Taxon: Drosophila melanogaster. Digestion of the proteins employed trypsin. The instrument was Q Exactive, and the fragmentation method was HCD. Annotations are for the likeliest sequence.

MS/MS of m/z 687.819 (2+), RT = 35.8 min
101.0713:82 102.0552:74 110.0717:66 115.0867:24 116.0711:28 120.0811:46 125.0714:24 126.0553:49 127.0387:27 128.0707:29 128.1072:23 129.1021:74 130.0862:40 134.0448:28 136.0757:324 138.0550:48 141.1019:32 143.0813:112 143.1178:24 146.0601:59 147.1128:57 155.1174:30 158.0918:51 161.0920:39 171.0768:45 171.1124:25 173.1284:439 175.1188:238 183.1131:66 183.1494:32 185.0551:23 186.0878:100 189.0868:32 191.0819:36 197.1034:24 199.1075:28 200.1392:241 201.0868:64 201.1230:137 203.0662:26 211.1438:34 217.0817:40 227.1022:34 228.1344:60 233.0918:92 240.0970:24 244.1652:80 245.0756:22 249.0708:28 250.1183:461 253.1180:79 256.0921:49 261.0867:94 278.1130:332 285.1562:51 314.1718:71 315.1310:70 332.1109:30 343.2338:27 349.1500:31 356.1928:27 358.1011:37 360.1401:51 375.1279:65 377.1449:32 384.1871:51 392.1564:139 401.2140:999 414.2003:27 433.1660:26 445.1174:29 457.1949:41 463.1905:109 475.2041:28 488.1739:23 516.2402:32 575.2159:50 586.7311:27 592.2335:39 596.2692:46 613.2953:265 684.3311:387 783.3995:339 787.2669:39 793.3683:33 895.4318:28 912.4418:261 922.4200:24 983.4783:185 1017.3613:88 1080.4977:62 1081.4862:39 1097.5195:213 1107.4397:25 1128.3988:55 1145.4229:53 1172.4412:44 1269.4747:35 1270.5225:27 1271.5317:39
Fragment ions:
- 102.0552: imm. E
- 136.0757: imm. Y
- 143.1178: VA-CO internal
- 158.0918: y1-NH3
- 171.1124: VA internal
- 175.1188: y1
- 186.0878: NA internal
- 199.1075: PE-CO internal
- 201.0868: AE internal
- 227.1022: PE internal
- 250.1183: a2
- 261.0867: b2-NH3
- 278.1130: b2
- 315.1310: NAE internal
- 349.1500: YNA internal
- 375.1279: b3-NH3
- 384.1871: y3-NH3
- 392.1564: b3
- 401.2140: y3
- 414.2003: NAEV internal
- 463.1905: b4
- 516.2402: y4
- 592.2335: b5
- 596.2692: y5-NH3
- 613.2953: y5
- 684.3311: y6
- 783.3995: y7
- 912.4418: y8
- 983.4783: y9
- 1080.4977: y10-NH3
- 1097.5195: y10
Likeliest peptide: NYNAEVAPDPER, high, 99%
Chemical formula: C58H87N17O22 | Bond coverage: 9 of 11 | Source protein: Signal recognition particle subunit SRP72 (Srp72, Q5BHY9) | Location: 560-571 | Organism: Drosophila melanogaster | Precursor neutral mass: 1373.623 Da | Residues whose order the peaks leave open: N1-Y2, P10-E11